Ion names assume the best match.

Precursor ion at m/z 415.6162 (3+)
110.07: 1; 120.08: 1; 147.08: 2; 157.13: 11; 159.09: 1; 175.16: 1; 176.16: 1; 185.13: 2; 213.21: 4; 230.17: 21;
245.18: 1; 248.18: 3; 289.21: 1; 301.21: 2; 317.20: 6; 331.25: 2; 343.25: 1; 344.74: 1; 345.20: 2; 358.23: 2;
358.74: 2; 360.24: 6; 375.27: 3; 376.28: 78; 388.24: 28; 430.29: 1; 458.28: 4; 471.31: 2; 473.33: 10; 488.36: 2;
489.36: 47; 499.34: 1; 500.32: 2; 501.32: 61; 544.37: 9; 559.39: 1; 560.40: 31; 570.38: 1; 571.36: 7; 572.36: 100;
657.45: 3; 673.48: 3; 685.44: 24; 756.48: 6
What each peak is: b4 (572.36), y1 (376.28), b3 (501.32), y2 (489.36), y3 (560.40), b2 (388.24), b5 (685.44), whole tag (230.17), int(AL-CO) (157.13), a3 (473.33), a4 (544.37), b1 (317.20), a2 (360.24), b6 (756.48), y4 (673.48), a5 (657.45), int(AL) (185.13), a1 (289.21), y2++ (245.18)
Top hit: (tmt)-SALALAIK(tmt) (confidence 99%)
Mods: a TMT 6/10/11-plex tag on the N-terminus and a TMT 6/10/11-plex tag on K8 | Elemental formula: C52[13C]8H107N11[15N]2O14 | Monoisotopic mass: 1243.8270 Da | Mass error: -0.1 ppm | Matched intensity: 90% | Bonds covered: 7 of 7 | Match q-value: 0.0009 | Source protein: Proteasome subunit alpha type-4 (PSMA4, P25789) | Position in protein: 188-195 | Protein's organism: Homo sapiens | Precursor neutral mass: 1243.827 Da

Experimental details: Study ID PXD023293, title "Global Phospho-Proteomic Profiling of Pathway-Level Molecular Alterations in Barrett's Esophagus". Sample from Homo sapiens. The sample: material: esophageal biopsy; multiplexed: Barrett's esophagus, paired adjacent normal and non-Barrett's control biopsies. Proteolysis was carried out with trypsin. Acquisition instrument: Q Exactive HF-X. Processing: isotope clusters collapsed and converted to charge 1; other peaks left as measured.